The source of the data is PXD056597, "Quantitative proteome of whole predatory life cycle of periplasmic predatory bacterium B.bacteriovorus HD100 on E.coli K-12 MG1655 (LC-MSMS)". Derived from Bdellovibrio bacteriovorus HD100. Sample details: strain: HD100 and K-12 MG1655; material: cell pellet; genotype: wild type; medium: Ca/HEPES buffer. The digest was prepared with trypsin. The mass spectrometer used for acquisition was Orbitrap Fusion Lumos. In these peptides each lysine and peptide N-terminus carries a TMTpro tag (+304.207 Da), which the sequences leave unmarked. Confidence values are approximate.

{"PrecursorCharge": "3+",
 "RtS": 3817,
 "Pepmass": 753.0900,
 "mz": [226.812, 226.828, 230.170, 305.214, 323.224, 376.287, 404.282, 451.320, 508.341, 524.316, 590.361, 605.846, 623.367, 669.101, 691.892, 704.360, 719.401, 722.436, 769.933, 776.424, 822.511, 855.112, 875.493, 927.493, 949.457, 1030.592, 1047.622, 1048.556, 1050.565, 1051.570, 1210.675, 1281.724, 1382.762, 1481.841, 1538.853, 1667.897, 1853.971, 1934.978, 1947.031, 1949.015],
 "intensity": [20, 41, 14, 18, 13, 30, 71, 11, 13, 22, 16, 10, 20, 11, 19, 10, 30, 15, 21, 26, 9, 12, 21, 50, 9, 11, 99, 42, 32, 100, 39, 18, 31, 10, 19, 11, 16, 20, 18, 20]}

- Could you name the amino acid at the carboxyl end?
  Arginine, R.

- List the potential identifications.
  VWEGVTAYPQSAGKR
Estimated probability: 99%
Close rivals: none in contention

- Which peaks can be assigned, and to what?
  whole tag: 305.214
a(1): 376.287
b(1): 404.282
y(7)++: 524.316
b(2): 590.361
y(8)++: 605.846
y(10)++: 691.892
b(3): 719.401
y(12)++: 769.933
b(4): 776.424
y(5): 822.511
b(5): 875.493
y(14)++: 927.493
y(7)-NH3: 1030.592
y(7): 1047.622
y(8): 1210.675
y(9): 1281.724
y(10): 1382.762
y(11): 1481.841
y(12): 1538.853
y(13): 1667.897
y(14): 1853.971

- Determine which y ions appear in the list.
  y5, y7, y8, y9, y10, y11, y12, y13 and y14.

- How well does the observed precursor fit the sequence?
  That is an error of -1.3 ppm, since the calculated m/z is 753.0910.

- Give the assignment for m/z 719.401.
  m/z 719.401 is labelled b(3), which refers to the first 3 residues (VWE), charge 1+.